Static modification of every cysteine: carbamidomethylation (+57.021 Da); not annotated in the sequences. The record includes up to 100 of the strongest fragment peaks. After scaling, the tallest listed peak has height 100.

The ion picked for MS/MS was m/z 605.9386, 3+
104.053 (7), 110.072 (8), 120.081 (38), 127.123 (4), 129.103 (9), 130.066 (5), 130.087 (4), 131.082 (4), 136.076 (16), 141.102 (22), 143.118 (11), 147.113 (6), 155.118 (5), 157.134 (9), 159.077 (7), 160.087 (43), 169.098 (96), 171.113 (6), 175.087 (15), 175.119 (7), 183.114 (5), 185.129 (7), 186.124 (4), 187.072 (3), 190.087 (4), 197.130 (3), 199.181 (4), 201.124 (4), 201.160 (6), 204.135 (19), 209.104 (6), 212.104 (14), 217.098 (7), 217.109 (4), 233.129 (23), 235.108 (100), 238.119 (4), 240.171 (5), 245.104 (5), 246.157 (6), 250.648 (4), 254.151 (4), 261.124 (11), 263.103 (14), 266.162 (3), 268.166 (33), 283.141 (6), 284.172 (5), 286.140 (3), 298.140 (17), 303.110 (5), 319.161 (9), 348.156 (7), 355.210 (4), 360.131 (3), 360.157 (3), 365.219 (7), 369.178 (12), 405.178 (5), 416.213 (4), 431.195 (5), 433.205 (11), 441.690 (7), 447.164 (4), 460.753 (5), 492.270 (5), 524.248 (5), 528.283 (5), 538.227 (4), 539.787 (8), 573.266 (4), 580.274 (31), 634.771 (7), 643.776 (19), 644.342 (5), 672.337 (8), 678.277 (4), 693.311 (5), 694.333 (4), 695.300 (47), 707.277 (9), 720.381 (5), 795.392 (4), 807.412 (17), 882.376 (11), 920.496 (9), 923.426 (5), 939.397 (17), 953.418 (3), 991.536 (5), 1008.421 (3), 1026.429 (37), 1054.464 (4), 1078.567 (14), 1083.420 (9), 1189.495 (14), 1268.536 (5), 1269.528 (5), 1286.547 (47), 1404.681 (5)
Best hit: DFPAVPYSGWDFN(deam)DGK - 90%
Mods: deamidation on N13
Molecular formula: C85H110N18O27
Monoisotopic mass: 1814.7788 Da
Bonds covered: 11 of 15
Assigned peaks: 147.113 y1 | 204.135 y2 | 319.161 y3 | 160.087 y3++ | 882.376 y7 | 441.690 y7++ | 939.397 y8 | 1026.429 y9 | 1189.495 y10 | 1286.547 y11 | 643.776 y11++ | 693.311 y12++ | 263.103 b2 | 360.157 b3 | 431.195 b4 | 129.103 y1-H2O | 130.087 y1-NH3 | 186.124 y2-H2O | 678.277 y6-H2O | 1008.421 y9-H2O | 1268.536 y11-H2O | 1269.528 y11-NH3 | 634.771 y11-H2O++ | 235.108 a2 | 268.166 int PAV | 365.219 int PAVP | 405.178 int PYSG | 120.081 Imm-F | 136.076 Imm-Y

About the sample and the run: Species: Homo sapiens. The sample: material: stimulated saliva; extract: LysC and trypsin digest; method: nano-LC C18 reversed phase, Q Exactive HF, top12 DDA HCD. Proteins were cut into peptides with trypsin. How were the ions fragmented? By HCD.